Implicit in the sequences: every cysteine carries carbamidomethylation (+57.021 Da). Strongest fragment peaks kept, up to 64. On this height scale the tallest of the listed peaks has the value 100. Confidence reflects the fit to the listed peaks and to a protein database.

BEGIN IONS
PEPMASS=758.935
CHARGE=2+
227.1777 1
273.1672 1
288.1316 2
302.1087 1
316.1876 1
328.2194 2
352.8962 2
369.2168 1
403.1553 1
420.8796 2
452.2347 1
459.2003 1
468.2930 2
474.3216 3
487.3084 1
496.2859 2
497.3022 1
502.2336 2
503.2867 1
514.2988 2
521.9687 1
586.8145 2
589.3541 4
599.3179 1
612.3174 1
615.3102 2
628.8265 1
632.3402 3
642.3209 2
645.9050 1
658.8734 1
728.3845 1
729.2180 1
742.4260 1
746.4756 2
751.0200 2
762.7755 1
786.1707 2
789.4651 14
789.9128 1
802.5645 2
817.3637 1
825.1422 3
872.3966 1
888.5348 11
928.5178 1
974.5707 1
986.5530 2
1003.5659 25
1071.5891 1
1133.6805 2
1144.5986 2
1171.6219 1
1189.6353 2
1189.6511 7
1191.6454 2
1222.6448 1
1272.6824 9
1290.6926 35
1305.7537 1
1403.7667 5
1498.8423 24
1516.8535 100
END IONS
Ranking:
1. LLTWDVK[Lactyl]DTLIK [good]
Calculated monoisotopic mass: 1515.8548 Da
Intensity explained: 73%
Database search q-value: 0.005
Protein match: Haloacid dehalogenase-like hydrolase domain-containing protein 3 (Hdhd3, Q9CYW4)
Neutral mass: 1515.855 Da
Peak identities:
ion	m/z
b2	227.1777
int(TW)	288.1316
b3	328.2194
y4	474.3216
b4-18	496.2859
b4	514.2988
y9-17^2+	586.8145
y5	589.3541
b6	728.3845
y6	789.4651
y7	888.5348
b7	928.5178
y8-17	986.5530
y8	1003.5659
b9	1144.5986
y9-18	1171.6219
y9	1189.6511
y10-18	1272.6824
y10	1290.6926
y11	1403.7667
prec	1516.8535

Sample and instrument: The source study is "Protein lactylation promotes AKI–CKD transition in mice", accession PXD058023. The sample is from Mus musculus. Recorded for this sample: material: kidney. Proteolysis: trypsin. What were the spectra measured on? timsTOF Pro. Charge deconvolution was applied to those fragments whose charge was readable.